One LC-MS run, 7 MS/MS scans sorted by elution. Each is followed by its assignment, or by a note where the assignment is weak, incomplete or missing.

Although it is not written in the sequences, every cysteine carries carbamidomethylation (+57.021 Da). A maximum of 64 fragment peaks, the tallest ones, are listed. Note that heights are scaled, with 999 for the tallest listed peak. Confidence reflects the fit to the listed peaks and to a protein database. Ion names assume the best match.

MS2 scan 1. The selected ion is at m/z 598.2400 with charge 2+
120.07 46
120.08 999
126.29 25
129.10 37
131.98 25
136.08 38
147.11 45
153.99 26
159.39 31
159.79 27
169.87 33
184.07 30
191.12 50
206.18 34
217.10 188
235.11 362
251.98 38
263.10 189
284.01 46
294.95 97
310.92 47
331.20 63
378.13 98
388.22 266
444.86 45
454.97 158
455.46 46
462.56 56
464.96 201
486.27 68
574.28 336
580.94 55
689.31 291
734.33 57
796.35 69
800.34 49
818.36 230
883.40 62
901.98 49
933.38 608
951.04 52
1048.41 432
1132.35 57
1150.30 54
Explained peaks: immonium F = 120.08 | y(1)-18 = 129.10 | y(1) = 147.11 | a(2) = 235.11 | b(2) = 263.10 | y(3) = 331.20 | b(3) = 378.13 | y(4) = 388.22 | y(6) = 574.28 | y(7) = 689.31 | y(8)-18 = 800.34 | y(8) = 818.36 | y(9) = 933.38 | y(10) = 1048.41
First choice: FDDEDGEGPSK, probability 90%
Chemical formula: C49H70N12O23; Theoretical neutral mass: 1194.4677 Da; Precursor neutral mass: 1194.465 Da

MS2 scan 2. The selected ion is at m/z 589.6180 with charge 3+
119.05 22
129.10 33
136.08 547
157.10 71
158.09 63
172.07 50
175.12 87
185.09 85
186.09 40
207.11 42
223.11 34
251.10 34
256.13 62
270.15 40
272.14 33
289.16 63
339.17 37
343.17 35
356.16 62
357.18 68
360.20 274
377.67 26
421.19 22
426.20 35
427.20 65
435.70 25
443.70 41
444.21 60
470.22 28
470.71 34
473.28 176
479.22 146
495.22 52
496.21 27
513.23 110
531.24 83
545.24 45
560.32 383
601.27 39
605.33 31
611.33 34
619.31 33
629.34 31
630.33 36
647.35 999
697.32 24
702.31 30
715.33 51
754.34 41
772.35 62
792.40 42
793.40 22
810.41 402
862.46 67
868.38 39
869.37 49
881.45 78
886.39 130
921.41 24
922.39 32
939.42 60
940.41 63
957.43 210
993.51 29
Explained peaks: immonium Y = 136.08 | a(2) = 157.10 | y(1)-17 = 158.09 | internal-GN = 172.07 | y(1) = 175.12 | b(2) = 185.09 | internal-NA = 186.09 | internal-YS-28 = 223.11 | internal-YS = 251.10 | b(3) = 256.13 | internal-PAT = 270.15 | y(2)-17 = 272.14 | y(2) = 289.16 | b(4)-18 = 339.17 | y(3)-17 = 343.17 | internal-PSGN = 356.16 | b(4) = 357.18 | y(3) = 360.20 | b(5)-18 = 426.20 | internal-PSGNA = 427.20 | b(5) = 444.21 | y(4) = 473.28 | b(6)-18 = 513.23 | b(6) = 531.24 | y(5) = 560.32 | y(6)-18 = 629.34 | y(6) = 647.35 | b(8)-18 = 697.32 | b(8) = 715.33 | b(9)-18 = 754.34 | b(9) = 772.35 | y(7)-18 = 792.40 | y(7) = 810.41 | b(10)-18 = 868.38 | b(10)-17 = 869.37 | y(8) = 881.45 | b(10) = 886.39 | b(11)-18 = 939.42 | b(11)-17 = 940.41 | b(11) = 957.43
First choice: SPATSSPSGNAYSSLANR, probability 99%
Chemical formula: C72H115N23O29; Theoretical neutral mass: 1765.8231 Da; Precursor neutral mass: 1765.832 Da

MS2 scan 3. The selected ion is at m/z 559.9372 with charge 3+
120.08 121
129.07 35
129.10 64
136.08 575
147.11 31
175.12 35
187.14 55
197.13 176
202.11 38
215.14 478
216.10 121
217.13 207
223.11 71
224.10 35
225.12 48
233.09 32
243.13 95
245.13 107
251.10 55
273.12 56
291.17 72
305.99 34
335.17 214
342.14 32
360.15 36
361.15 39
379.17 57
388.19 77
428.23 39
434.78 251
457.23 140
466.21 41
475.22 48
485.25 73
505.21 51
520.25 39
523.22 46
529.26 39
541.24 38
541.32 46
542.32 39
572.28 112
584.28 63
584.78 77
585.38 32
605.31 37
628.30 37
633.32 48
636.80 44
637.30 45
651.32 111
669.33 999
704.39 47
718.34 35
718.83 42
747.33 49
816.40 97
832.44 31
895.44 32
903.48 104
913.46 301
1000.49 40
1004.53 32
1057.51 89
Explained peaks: immonium F = 120.08 | y(1)-18 = 129.10 | immonium Y = 136.08 | y(1) = 147.11 | a(2) = 215.14 | internal-SQ = 216.10 | internal-PF-28 = 217.13 | internal-YS-28 = 223.11 | b(2)-18 = 225.12 | internal-YS-18 = 233.09 | b(2) = 243.13 | internal-PF = 245.13 | internal-YS = 251.10 | internal-SQG = 273.12 | y(3) = 291.17 | y(7)^2 = 335.17 | internal-SQGS = 360.15 | b(3)-18 = 388.19 | y(4) = 428.23 | y(9)^2 = 457.23 | internal-PSGHS = 466.21 | b(4)-18 = 475.22 | y(5) = 485.25 | y(11)-18^2 = 520.25 | y(11)^2 = 529.26 | y(6) = 572.28 | y(12)-18^2 = 584.28 | y(12)-17^2 = 584.78 | y(13)^2 = 636.80 | y(13)^2 M+1 = 637.30 | y(7)-18 = 651.32 | y(7) = 669.33 | y(14)^2 = 718.34 | y(14)^2 M+1 = 718.83 | b(7)-18 = 747.33 | y(8) = 816.40 | y(9)-18 = 895.44 | y(9) = 913.46 | y(10) = 1000.49 | y(11) = 1057.51
First choice: Q(+0.98)IYSQGSPFPSGHSGK, probability 98%
Chemical formula: C74H108N20O25; Theoretical neutral mass: 1676.7794 Da; Precursor neutral mass: 1676.790 Da

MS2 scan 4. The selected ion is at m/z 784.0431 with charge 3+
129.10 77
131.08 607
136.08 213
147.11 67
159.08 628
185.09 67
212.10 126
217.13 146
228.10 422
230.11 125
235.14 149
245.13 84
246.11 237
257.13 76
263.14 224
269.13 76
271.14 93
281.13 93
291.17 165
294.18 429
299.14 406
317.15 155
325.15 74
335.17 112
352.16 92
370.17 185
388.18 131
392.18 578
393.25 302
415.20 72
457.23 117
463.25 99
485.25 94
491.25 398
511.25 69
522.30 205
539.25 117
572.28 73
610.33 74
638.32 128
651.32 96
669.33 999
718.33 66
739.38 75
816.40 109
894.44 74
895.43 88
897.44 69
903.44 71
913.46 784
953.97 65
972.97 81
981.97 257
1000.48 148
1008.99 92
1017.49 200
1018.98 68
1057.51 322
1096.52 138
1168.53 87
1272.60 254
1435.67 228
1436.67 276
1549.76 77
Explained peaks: y(1)-18 = 129.10 | a(2) = 131.08 | immonium Y = 136.08 | y(1) = 147.11 | b(2) = 159.08 | internal-SP = 185.09 | internal-TQ-18 = 212.10 | internal-PF-28 = 217.13 | b(3)-18 = 228.10 | internal-TQ = 230.11 | internal-PF = 245.13 | b(3) = 246.11 | internal-QQ = 257.13 | y(3) = 291.17 | b(4)-18 = 299.14 | b(4) = 317.15 | y(7)^2 = 335.17 | b(5)-18 = 370.17 | b(5) = 388.18 | internal-GTQQ = 415.20 | y(9)^2 = 457.23 | y(5) = 485.25 | y(6) = 572.28 | y(7)-18 = 651.32 | y(7) = 669.33 | y(14)^2 = 718.33 | y(8) = 816.40 | b(10)-18 = 897.44 | y(9) = 913.46 | y(19)-18^2 = 972.97 | y(19)^2 = 981.97 | y(10) = 1000.48 | y(20)-17^2 = 1008.99 | y(20)^2 = 1017.49 | y(11) = 1057.51 | y(22)^2 = 1096.52 | y(12)-17 = 1168.53 | y(13) = 1272.60 | y(14) = 1435.67 | y(14) M+1 = 1436.67
First choice: SASAAGTQQIYSQGSPFPSGHSGK, probability 99%
Chemical formula: C100H152N30O36; Theoretical neutral mass: 2349.0986 Da; Precursor neutral mass: 2349.107 Da

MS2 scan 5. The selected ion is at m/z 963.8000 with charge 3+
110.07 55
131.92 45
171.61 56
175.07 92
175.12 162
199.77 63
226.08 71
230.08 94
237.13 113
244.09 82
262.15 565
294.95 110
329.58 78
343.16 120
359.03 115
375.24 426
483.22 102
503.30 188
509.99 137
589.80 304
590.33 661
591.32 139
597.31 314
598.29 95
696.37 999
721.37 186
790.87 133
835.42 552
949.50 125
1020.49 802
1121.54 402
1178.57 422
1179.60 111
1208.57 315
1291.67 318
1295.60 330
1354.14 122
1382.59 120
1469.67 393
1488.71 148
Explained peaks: immonium H = 110.07 | b(2) = 175.07 | y(1) = 175.12 | internal-ND = 230.08 | internal-VH = 237.13 | b(3)-18 = 244.09 | y(2) = 262.15 | b(4)-18 = 343.16 | y(3) = 375.24 | internal-PGVND = 483.22 | y(4) = 503.30 | b(12)^2 = 589.80 | y(5) = 590.33 | b(6) = 597.31 | b(7) = 696.37 | y(6) = 721.37 | y(7) = 835.42 | y(9) = 1020.49 | y(10) = 1121.54 | y(11) = 1208.57 | b(13) = 1291.67 | y(12) = 1295.60 | y(14) = 1469.67
First choice: SSSVVHVPGVNDIQSSSSTGQNMSQISR at M+1, probability 75%; or SSSVVHVPGVNDIQ(+0.98)SSSSTGQNMSQISR, probability 15%
A deamidated peptide is hard to tell from a heavier isotope of the unmodified one.
Precursor neutral mass: 2888.378 Da (M+1 peak)

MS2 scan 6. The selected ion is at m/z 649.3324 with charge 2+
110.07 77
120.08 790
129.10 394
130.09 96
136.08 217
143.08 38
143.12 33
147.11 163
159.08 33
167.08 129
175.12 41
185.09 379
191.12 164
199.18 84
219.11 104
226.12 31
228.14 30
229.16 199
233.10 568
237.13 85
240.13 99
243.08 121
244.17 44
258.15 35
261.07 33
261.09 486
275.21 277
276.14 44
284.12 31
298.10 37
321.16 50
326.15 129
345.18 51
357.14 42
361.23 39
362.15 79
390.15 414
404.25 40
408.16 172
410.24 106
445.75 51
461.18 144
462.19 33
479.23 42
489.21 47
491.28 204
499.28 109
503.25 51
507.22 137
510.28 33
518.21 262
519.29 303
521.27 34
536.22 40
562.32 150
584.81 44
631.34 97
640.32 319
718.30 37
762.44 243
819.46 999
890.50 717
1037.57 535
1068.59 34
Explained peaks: immonium F = 120.08 | y(1)-18 = 129.10 | y(1)-17 = 130.09 | y(1) = 147.11 | internal-SA = 159.08 | internal-FA-28 = 191.12 | internal-FA = 219.11 | a(2) = 233.10 | internal-EK-18 = 240.13 | b(2)-18 = 243.08 | internal-EK = 258.15 | b(2) = 261.09 | y(2) = 275.21 | internal-FAG = 276.14 | internal-SEK = 345.18 | b(3)-18 = 390.15 | y(3) = 404.25 | b(3) = 408.16 | y(8)^2 = 410.24 | y(9)^2 = 445.75 | b(4)-18 = 461.18 | y(4) = 491.28 | y(10)-18^2 = 510.28 | b(5)-18 = 518.21 | y(10)^2 = 519.29 | b(5) = 536.22 | y(5) = 562.32 | y(11)^2 = 584.81 | y(6)-18 = 631.34 | parent-18^2 = 640.32 | y(7) = 762.44 | y(8) = 819.46 | y(9) = 890.50 | y(10) = 1037.57
First choice: EMFAGISASEKK, probability 99%
Chemical formula: C56H92N14O19S; Theoretical neutral mass: 1296.6384 Da; Precursor neutral mass: 1296.650 Da

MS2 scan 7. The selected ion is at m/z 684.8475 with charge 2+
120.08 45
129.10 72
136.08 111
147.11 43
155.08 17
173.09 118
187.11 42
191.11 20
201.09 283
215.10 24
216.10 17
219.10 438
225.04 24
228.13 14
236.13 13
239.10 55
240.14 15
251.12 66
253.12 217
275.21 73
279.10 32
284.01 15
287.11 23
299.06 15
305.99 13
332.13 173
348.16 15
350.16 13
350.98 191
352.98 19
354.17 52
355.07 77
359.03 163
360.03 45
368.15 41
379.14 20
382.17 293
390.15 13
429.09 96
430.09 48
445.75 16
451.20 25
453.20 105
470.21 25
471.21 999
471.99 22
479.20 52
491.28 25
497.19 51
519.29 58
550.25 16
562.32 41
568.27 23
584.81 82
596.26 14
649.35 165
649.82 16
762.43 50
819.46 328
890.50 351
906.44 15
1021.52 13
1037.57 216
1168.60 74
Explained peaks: immonium F = 120.08 | y(1)-18 = 129.10 | y(1) = 147.11 | a(2) = 173.09 | b(2) = 201.09 | y(2) = 275.21 | b(3) = 332.13 | y(9)^2 = 445.75 | a(4) = 451.20 | b(4) = 479.20 | y(4) = 491.28 | y(10)^2 = 519.29 | y(5) = 562.32 | y(11)^2 = 584.81 | y(6) = 649.35 | y(7) = 762.43 | y(8) = 819.46 | y(9) = 890.50 | y(10) = 1037.57 | y(11) = 1168.60
First choice: AEMFAGISASEKK, probability 99%
Chemical formula: C59H97N15O20S; Theoretical neutral mass: 1367.6755 Da; Precursor neutral mass: 1367.680 Da

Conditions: The sample material stems from Homo sapiens. Note that fragmentation was by HCD.